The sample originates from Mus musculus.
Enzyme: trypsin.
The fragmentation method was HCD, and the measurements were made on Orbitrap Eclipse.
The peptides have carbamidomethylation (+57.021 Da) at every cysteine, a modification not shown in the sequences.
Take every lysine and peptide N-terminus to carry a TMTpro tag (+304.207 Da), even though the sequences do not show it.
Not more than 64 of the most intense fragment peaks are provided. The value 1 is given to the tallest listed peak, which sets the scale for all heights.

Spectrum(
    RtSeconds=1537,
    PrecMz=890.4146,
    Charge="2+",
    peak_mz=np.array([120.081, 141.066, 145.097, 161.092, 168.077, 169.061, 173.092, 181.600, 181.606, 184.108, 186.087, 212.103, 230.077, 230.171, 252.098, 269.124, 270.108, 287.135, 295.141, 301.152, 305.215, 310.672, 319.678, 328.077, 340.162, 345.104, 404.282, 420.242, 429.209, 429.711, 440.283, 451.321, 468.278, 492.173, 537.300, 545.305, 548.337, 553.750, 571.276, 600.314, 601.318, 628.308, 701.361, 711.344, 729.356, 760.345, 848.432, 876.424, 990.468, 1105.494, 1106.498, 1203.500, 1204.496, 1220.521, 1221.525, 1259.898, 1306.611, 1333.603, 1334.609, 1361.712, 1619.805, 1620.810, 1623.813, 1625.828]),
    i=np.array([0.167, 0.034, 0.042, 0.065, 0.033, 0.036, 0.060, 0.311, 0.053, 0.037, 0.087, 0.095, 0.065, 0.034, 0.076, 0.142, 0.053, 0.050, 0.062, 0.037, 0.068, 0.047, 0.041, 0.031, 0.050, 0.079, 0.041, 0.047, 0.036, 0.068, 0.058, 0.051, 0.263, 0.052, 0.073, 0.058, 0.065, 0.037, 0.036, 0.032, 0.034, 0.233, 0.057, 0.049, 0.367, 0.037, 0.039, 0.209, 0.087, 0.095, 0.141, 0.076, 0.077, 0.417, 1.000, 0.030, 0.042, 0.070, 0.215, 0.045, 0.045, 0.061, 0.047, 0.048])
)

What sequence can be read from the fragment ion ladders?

The 2+ precursor at m/z 890.4146 corresponds to a neutral mass of 1778.815 Da.

b series, N-terminal end first, starting from the mass of a proton (1.007):
b1 468.278: +467.271 = Y with the terminal +304.21
b2 628.308: +160.030 = C(+57.02)
b3 729.356: +101.048 = T
b4 876.424: +147.068 = F
b5 990.468: +114.044 = N
b6 1105.494: +115.026 = D
b7 1220.521: +115.027 = D
b8 1333.603: +113.082 = L/I
Beyond the last b ion, up to the whole peptide (MH+, less water): 428.21 = an unread stretch

The steps fix YCTFNDDL<gap 428.21>, where a mass stands for residues that they leave open. Read L as L or I.

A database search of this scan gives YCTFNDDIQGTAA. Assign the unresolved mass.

Gap 428.21 -> QGTAA (428.202)
The peptide's calculated mass is 1778.811 Da.

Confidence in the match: firm
Marked peaks: 161.09 y2 | 468.28 b1 | 628.31 b2 | 729.36 b3 | 876.42 b4 | 990.47 b5 | 1105.49 b6 | 1220.52 b7 | 1333.60 b8 | 301.15 y4-H2O | 429.21 y5-H2O | 711.34 b3-H2O | 1203.50 b7-NH3 | 440.28 a1 | 600.31 a2 | 701.36 a3 | 848.43 a4 | 269.12 internal-QGT-H2O | 287.14 internal-QGT | 345.10 internal-NDD | 492.17 internal-FNDD | 120.08 imm. F | 305.22 cleaved tag | 1204.50 b7-NH3 iso1